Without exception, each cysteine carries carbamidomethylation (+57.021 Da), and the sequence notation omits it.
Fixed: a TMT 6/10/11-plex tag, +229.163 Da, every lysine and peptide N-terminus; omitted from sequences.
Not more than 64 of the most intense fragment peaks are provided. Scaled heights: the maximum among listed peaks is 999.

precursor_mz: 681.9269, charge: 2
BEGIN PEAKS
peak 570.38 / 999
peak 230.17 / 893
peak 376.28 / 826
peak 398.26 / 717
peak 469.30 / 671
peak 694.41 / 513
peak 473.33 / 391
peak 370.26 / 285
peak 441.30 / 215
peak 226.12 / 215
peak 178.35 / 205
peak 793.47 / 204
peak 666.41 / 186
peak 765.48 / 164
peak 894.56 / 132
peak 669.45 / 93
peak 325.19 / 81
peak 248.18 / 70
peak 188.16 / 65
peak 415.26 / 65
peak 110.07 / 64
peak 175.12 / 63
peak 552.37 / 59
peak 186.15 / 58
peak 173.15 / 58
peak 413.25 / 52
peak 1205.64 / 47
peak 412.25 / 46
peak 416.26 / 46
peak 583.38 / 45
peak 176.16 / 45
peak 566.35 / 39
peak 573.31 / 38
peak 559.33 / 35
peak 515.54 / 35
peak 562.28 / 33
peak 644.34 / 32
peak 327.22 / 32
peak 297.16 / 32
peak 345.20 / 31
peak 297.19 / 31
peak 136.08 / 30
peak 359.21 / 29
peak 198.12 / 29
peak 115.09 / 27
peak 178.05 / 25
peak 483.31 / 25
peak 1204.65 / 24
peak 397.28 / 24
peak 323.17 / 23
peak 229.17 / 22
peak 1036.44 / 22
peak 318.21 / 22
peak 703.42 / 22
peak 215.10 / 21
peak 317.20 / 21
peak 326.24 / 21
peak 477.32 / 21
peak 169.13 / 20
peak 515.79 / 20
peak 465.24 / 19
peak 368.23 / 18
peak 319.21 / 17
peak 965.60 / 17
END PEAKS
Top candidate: PAAPQVPPK
Certainty: almost certain, 99%
Competing matches: n/a
Formula: C58[13C]8H109N13[15N]2O15
Backbone bonds with an ion: 8 of 8
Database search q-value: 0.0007
Residues the ladder does not order: none
Peak annotations: y1 376.28, y2 473.33, y3 570.38, y4 669.45, y6 894.56, y7 965.60, b1 327.22, b2 398.26, b3 469.30, b4 566.35, b5 694.41, b6 793.47, y3-H2O 552.37, a2 370.26, a3 441.30, a5 666.41, a6 765.48, int(PQ-CO) 198.12, int(PQ) 226.12, int(APQ) 297.16, int(PQV) 325.19, cleaved tag 230.17

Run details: Species in the dataset: Homo sapiens and Mus musculus. Recorded for this sample: material: patient-derived xenograft tumor; clinical group: ER-positive breast cancer; fraction: 05. Cleavage enzyme: trypsin. Which instrument and fragmentation? LTQ Orbitrap and HCD.